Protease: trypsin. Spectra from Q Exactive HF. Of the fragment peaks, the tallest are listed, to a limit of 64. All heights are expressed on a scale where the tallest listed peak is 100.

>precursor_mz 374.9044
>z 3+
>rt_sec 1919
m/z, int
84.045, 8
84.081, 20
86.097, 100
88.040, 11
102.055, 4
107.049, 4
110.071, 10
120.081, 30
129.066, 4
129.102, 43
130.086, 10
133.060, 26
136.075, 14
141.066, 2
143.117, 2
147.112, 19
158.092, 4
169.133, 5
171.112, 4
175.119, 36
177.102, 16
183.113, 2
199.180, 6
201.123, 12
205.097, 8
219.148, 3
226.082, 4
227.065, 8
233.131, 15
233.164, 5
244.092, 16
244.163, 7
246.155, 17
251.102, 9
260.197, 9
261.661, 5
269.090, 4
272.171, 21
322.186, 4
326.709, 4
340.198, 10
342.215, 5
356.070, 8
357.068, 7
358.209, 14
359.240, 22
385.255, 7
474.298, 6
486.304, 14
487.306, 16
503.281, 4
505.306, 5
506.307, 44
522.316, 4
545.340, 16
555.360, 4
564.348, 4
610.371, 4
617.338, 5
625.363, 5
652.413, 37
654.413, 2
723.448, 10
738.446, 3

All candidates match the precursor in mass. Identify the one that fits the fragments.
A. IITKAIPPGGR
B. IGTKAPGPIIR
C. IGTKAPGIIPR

Best fit: C
In terms of matched b and y ions, the counts are 2 for A, 8 for B and 11 for C.

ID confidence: confident
Annotated peaks: 84.081 immonium K-NH3, 86.097 immonium L/I, 143.117 a2, 158.092 y1-NH3, 171.112 b2, 175.119 y1, 244.163 a3, 272.171 y2, 326.709 y6^2+, 358.209 internal GTKA, 385.255 y3, 505.306 y10^2+, 555.360 y5, 625.363 b7, 652.413 y6, 723.448 y7, 738.446 b8